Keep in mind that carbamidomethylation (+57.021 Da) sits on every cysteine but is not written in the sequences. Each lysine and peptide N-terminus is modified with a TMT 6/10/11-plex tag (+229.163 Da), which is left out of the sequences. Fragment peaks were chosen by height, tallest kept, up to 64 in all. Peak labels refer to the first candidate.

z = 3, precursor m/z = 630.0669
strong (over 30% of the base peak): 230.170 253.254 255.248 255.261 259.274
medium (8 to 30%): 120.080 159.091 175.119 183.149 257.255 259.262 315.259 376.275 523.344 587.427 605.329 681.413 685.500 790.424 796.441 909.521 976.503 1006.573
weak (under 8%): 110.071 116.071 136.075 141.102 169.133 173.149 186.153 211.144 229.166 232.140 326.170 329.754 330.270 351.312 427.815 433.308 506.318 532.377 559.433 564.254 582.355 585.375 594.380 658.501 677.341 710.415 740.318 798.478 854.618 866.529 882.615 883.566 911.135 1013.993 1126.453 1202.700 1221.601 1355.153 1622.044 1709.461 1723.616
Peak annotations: 376.275 y(1) | 523.344 y(2) | 594.380 y(3) | 681.413 y(4) | 796.441 y(5) | 909.521 y(6) | 1006.573 y(7) | 1202.700 y(9) | 587.427 b(1) | 882.615 b(4) | 506.318 y(2)-NH3 | 559.433 a(1) | 658.501 a(2) | 854.618 a(4) | 326.170 internal PLD | 120.080 immonium F | 230.170 whole tag
Shortlist:
1. KVPVPLDSAFK, 0.99
Modified residues: only the fixed ones; Formula: C81[13C]12H153N16[15N]3O21; Calculated monoisotopic mass: 1887.1802 Da; Bond coverage: 9 of 10; Observed mass: 1887.179 Da; Order taken from the database: P3-V4

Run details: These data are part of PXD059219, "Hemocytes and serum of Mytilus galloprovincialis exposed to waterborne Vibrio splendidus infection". The sample was prepared from Mytilus galloprovincialis. Conditions of this sample: run type: fraction series; material: hemocytes; tmt mix: 5 control and 5 Vibrio splendidus infected pools; fraction: high pH fraction 8. The proteins underwent trypsin digestion. Which instrument? LTQ Orbitrap Elite.